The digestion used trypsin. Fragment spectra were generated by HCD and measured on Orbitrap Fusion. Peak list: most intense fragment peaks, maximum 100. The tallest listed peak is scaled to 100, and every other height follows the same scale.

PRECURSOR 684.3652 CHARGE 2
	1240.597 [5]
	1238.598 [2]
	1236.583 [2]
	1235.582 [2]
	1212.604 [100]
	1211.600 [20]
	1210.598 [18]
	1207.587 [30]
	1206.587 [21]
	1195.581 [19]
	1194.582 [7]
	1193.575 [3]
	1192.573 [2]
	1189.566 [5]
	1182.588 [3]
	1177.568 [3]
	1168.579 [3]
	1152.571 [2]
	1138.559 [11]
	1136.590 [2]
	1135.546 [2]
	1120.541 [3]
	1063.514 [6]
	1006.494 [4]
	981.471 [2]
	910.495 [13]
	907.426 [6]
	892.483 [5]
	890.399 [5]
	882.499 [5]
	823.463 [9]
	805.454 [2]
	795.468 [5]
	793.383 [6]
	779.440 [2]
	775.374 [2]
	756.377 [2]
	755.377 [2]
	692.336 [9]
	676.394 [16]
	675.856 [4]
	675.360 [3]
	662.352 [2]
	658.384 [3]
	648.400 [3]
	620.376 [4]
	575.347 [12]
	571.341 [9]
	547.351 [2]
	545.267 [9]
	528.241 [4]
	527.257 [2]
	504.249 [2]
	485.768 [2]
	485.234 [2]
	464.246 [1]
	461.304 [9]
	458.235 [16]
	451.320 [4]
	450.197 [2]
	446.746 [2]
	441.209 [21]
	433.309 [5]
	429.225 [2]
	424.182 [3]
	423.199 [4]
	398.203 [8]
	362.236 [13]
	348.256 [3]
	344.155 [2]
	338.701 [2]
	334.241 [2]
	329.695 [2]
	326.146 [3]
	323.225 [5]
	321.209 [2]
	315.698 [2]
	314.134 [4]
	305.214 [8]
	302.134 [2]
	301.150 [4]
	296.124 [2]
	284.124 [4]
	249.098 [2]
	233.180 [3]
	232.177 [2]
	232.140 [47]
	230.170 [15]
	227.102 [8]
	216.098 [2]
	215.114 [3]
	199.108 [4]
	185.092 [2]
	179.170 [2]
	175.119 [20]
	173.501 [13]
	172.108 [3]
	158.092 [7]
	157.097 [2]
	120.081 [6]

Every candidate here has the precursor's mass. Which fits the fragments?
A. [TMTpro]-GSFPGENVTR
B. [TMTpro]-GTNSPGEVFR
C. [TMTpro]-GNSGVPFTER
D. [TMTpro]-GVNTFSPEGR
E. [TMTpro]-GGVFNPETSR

[TMTpro]-GVNTFSPEGR, choice D. For the b and y ions, the match counts are 3 for A, 3 for B, 3 for C, 15 for D and 4 for E.

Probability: 0.99
Assignments: 120.08 Imm-F | 158.09 y(1)-NH3 | 175.12 y(1) | 215.11 y(2)-NH3 | 232.14 y(2) | 284.12 internal-PEG | 296.12 internal-SPE-H2O | 305.21 whole tag | 314.13 internal-SPE | 334.24 a(1) | 344.16 y(3)-NH3 | 362.24 b(1) | 433.31 a(2) | 441.21 y(4)-NH3 | 450.20 internal-NTFS | 458.24 y(4) | 461.30 b(2) | 527.26 y(5)-H2O | 528.24 y(5)-NH3 | 545.27 y(5) | 547.35 a(3) | 575.35 b(3) | 648.40 a(4) | 658.38 b(4)-H2O | 675.36 p-H2O(2+) | 675.86 p-NH3(2+) | 676.39 b(4) | 692.34 y(6) | 775.37 y(7)-H2O | 793.38 y(7) | 795.47 a(5) | 805.45 b(5)-H2O | 823.46 b(5) | 882.50 a(6) | 890.40 y(8)-NH3 | 892.48 b(6)-H2O | 907.43 y(8) | 910.50 b(6) | 1006.49 y(9) | 1136.59 b(8)